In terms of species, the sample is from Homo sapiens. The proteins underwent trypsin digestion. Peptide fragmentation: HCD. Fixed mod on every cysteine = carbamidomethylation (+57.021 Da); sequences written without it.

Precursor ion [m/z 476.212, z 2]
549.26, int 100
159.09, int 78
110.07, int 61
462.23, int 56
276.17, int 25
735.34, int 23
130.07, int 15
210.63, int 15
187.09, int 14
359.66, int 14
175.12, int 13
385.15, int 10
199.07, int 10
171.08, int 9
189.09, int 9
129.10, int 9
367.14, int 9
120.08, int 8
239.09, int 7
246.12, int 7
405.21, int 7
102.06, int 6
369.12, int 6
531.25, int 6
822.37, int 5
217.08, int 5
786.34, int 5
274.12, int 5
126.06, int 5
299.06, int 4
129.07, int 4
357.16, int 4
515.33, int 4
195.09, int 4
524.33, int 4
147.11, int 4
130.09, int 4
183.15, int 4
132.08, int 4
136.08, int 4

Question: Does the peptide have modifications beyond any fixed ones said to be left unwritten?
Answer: Negative.

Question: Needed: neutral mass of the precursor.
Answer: Subtract 1.00728 from the m/z and multiply the result by 2: 950.409 Da.

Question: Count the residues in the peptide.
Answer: 8 residues in total.

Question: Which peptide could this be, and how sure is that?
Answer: ESWSGETR
ID confidence: 0.99

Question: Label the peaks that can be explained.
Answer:
102.06	a1
159.09	immonium W
175.12	y1
189.09	a2
199.07	b2-H2O
217.08	b2
246.12	int SW-CO
274.12	int SW
276.17	y2
359.66	y6-NH3^2
385.15	b3-H2O
405.21	y3
462.23	y4
531.25	y5-H2O
549.26	y5
735.34	y6
822.37	y7

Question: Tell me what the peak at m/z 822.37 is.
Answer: The peak at m/z 822.37 is assigned to y7, which represents the last 7 residues (SWSGETR), charge 1+.

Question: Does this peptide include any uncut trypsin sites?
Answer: Count: 0.

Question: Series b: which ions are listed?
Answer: b2.

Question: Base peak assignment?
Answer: You are looking at y5 at m/z 549.26, which corresponds to the last 5 residues (SGETR), charge 1+.